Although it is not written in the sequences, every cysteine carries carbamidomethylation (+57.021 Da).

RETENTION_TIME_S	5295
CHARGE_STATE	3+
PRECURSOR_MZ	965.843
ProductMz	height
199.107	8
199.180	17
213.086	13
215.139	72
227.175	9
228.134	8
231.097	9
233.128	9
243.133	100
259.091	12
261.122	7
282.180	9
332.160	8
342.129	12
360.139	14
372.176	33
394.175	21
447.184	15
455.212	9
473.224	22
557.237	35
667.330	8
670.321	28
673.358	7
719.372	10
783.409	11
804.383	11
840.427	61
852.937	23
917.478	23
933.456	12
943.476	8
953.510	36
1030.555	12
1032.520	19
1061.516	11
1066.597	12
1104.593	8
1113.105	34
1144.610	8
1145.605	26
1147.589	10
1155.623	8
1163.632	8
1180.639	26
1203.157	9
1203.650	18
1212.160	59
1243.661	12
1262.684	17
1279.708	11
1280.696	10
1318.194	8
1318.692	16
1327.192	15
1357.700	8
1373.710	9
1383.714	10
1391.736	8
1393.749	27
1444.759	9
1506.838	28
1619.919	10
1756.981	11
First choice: IEETPTPELEHIINVNLLGLLYCSK
Reliability: 99%
Modified residues: only the fixed ones
Share of listed intensity explained: 75%
Backbone bonds with an ion: 19 of 24
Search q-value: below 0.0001
Protein's organism: Nasonia vitripennis
Interpreted peaks:
243.133,b2+
215.139,a2+
840.427,y7+
1212.160,y21++
953.510,y8+
557.237,y4+
1113.105,y19++
372.176,b3+
1506.838,y13+
670.321,y5+
1393.749,y12+
1180.639,y10+
473.224,b4+
394.175,y3+
1203.650,y21-NH3++
199.180,internal II-CO
1262.684,y22++
1318.692,y23-NH3++
1327.192,y23++
360.139,internal EET
213.086,internal ET-H2O
1066.597,y9+
259.091,internal EE
342.129,internal EET-H2O
1756.981,y15+
783.409,y6+
1279.708,y11+
719.372,internal PELEHI
1619.919,y14+
231.097,internal ET
227.175,internal II
1203.157,y21-H2O++
455.212,b4-H2O+
1163.632,y20++
1318.194,y23-H2O++
199.107,internal TP
1104.593,b20-H2O++
228.134,internal IN
1391.736,y24++
667.330,internal PTPELE

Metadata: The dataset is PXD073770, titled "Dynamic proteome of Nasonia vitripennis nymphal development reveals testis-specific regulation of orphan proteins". This one is from Nasonia vitripennis. The peptides result from digestion with trypsin. Analysis was carried out on Q Exactive HF.